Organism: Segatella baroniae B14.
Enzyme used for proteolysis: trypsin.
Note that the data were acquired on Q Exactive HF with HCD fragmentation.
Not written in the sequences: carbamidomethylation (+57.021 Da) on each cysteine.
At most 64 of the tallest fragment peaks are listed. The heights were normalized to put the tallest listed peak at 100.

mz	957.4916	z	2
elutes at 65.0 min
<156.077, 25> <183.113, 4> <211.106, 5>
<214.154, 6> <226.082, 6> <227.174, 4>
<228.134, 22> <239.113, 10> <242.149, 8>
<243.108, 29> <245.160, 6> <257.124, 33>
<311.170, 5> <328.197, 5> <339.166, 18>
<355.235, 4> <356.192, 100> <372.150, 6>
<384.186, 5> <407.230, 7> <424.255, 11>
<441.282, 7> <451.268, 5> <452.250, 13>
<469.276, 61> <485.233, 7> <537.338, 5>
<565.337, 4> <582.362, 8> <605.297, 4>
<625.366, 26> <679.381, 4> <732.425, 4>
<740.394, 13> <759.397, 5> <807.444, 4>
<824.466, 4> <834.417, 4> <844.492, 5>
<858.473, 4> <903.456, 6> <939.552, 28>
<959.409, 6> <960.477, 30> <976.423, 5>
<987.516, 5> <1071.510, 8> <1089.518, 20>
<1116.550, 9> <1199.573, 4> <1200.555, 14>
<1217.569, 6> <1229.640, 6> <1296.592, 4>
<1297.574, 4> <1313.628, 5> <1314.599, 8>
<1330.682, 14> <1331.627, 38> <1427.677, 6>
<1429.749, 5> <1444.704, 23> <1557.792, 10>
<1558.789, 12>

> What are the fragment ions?
b(2)-NH3 211.106
b(2) 228.134
a(3) 328.197
b(3)-NH3 339.166
b(3) 356.192
NQE internal 372.150
b(4) 485.233
y(6) 759.397
y(7) 858.473
y(8) 987.516
y(9) 1116.550
y(10) 1229.640
y(11) 1330.682
y(12) 1429.749
y(13) 1558.789

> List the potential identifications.
LNQEVTLEEVNQELQK - secure